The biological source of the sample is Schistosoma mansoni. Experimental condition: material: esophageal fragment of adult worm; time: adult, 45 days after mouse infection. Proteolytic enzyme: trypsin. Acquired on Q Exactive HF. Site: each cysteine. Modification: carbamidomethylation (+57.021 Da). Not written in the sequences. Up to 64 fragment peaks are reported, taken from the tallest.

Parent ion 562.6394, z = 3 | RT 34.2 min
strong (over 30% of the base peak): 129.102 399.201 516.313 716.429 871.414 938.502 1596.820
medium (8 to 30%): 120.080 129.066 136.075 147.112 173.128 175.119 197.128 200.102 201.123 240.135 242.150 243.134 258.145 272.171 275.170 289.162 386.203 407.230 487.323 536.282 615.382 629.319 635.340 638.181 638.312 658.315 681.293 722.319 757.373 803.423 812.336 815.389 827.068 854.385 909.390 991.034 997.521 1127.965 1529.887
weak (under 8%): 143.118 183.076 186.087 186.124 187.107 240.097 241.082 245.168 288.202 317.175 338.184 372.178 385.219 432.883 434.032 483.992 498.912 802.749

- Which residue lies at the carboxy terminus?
  Lysine, K.

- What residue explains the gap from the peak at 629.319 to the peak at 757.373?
  Gap: 128.054 | Match: glutamine (Q) | Residue mass: 128.059

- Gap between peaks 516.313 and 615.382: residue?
  The residue matching the gap of 99.069 is valine (V), residue mass 99.068.

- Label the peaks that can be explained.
  147.112: y(1), 275.170: y(2), 516.313: y(4), 615.382: y(5), 716.429: y(6), 258.145: b(2), 629.319: b(5), 757.373: b(6), 871.414: b(7), 129.102: y(1)-H2O, 385.219: y(3)-H2O, 386.203: y(3)-NH3, 240.135: b(2)-H2O, 854.385: b(7)-NH3, 372.178: internal ELE

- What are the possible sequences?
  KELEEQNVTVLQQK, probability 99%